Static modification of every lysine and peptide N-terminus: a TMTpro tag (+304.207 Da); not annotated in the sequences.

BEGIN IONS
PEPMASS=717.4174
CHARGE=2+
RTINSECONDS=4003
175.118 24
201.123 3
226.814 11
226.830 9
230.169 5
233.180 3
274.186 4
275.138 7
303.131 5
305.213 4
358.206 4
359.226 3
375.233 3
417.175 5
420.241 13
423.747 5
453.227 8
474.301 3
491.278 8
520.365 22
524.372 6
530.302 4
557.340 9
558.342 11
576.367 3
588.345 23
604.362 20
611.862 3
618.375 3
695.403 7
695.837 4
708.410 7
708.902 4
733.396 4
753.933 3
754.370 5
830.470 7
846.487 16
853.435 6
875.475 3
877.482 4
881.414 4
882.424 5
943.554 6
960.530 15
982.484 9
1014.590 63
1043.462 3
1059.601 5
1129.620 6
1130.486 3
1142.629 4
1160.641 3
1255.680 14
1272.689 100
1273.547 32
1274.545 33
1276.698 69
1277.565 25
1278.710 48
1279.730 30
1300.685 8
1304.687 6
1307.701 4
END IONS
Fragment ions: 175.12: y1, 274.19: y2, 305.21: tag ion, 358.21: y3-NH3, 375.23: y3, 420.24: b1, 474.30: y4, 491.28: b2, 576.37: a3, 588.35: y5, 604.36: b3, 708.41: p-H2O²⁺, 708.90: p-NH3²⁺, 830.47: y7, 846.49: b5, 943.55: y8, 960.53: b6, 1014.59: y9, 1059.60: b7, 1142.63: b8-H2O, 1160.64: b8
Top hit: DALLENVTVR
Conf.: 0.99
Competing matches: none close
Modified residues: only the fixed ones
Elemental formula: C56[13C]7H109N15[15N]2O20
Mass error: -0.5 ppm
Share of listed intensity explained: 30%
Bond coverage: 8 of 9
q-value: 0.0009
Precursor neutral mass: 1432.820 Da

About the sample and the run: The proteins were cleaved with trypsin. Which instrument? Orbitrap Fusion Lumos.